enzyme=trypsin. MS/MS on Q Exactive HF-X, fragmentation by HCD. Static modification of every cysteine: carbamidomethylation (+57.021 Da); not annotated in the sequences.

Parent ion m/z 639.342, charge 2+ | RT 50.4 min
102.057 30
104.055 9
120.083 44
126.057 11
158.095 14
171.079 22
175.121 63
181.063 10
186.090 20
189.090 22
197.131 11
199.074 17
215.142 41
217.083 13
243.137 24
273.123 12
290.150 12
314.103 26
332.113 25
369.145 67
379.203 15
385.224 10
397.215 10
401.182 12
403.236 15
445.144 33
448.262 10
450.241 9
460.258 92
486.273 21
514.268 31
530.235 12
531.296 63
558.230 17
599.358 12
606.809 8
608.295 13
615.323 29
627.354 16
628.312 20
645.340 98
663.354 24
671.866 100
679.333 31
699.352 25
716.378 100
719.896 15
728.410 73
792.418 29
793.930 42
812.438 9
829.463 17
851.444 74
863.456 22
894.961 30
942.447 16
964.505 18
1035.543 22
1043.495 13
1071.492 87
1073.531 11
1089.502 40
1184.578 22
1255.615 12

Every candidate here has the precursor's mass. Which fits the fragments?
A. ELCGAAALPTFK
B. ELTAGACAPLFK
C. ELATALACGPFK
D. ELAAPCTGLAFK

Pick C, ELATALACGPFK. Tally of matched b and y ions: 2 for A, 3 for B, 8 for C and 3 for D.

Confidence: very strong, 99%
Peaks accounted for: a1 (102.057), immonium F (120.083), a2 (215.142), b2 (243.137), b4-H2O (397.215), y4 (448.262), y5 (608.295), y6 (679.333), y7 (792.418), y8 (863.456), y9 (964.505), y10 (1035.543)